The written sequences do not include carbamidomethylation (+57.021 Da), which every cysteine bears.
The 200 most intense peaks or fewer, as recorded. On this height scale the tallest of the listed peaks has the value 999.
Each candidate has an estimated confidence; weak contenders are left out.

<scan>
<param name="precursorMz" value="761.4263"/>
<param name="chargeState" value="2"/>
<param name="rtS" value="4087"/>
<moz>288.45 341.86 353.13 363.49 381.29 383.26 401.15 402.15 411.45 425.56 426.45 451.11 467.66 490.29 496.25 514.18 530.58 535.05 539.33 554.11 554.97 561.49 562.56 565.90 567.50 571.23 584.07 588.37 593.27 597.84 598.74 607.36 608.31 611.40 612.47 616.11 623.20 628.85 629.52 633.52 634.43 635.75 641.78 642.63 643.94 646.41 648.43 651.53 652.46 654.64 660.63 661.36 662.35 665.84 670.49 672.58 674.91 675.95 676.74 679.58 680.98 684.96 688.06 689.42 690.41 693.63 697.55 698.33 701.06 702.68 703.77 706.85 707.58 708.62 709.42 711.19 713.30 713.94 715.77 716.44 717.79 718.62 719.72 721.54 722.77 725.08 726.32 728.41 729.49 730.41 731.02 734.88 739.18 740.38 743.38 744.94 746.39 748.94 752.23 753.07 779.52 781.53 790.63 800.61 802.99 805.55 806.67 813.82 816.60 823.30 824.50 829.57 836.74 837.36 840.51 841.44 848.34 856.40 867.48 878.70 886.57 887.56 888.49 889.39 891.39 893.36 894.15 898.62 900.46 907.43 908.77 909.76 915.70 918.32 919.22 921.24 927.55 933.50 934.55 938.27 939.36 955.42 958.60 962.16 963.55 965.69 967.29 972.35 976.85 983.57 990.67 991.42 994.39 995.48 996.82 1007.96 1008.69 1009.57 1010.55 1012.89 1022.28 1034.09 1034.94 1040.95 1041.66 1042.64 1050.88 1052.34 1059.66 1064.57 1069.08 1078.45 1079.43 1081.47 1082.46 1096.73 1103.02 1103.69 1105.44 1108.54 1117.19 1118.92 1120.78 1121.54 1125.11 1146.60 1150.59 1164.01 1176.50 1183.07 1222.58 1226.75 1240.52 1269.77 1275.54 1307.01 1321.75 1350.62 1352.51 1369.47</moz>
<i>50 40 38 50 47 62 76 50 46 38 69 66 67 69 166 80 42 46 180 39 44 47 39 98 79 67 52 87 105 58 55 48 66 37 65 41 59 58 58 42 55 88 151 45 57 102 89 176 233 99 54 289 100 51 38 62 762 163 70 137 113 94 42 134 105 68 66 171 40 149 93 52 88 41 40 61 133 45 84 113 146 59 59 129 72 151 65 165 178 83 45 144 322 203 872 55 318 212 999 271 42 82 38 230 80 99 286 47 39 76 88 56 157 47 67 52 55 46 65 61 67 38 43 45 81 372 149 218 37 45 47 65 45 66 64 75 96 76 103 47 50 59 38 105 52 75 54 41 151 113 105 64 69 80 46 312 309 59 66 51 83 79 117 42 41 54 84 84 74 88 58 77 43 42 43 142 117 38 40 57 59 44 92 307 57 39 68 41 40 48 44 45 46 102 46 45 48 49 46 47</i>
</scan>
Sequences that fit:
* SISIIDSPGILSGEK[+6.0201] - 99%
Modified residues: a heavy SILAC label on K15
Chemical formula: C60[13C]6H114N16O24
Precursor error: -0.8 ppm
Source protein: EH domain-containing protein 4 (Ehd4, Q9EQP2)
Position in protein: 151-165
Species: Mus musculus
Residues whose order the peaks leave open: S1-I2, S3-I4, P8-G9, S12-K15
Ions assigned: y_5 (539.33) | y_6 (652.46) | y_8 (806.67) | y_9 (893.36) | y_10 (1008.69) | y_11 (1121.54) | y_13 (1321.75) | y_13²⁺ (661.36) | b_5 (514.18) | b_6 (629.52) | b_7 (716.44) | b_10 (983.57) | b_11 (1096.73) | b_4-H2O (383.26) | b_6-H2O (611.40) | b_7-H2O (698.33) | prec-H2O²⁺ (752.23) | y_10 M+1 (1009.57)

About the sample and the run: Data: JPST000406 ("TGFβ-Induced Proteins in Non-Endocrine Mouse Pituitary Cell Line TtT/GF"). Derived from Mus musculus. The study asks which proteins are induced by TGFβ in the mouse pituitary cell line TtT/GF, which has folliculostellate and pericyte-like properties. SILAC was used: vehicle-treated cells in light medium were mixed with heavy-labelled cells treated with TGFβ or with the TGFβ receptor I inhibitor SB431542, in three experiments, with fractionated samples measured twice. Sample conditions: strain: TtT/GF; material: cultured cells; silac mix: vehicle (light) and SB431542 TGFβ receptor I inhibitor (heavy); fraction: fraction 3. Protease for the digest: trypsin. Which instrument? LTQ Orbitrap. Fragment m/z values are accurate only to about 0.5.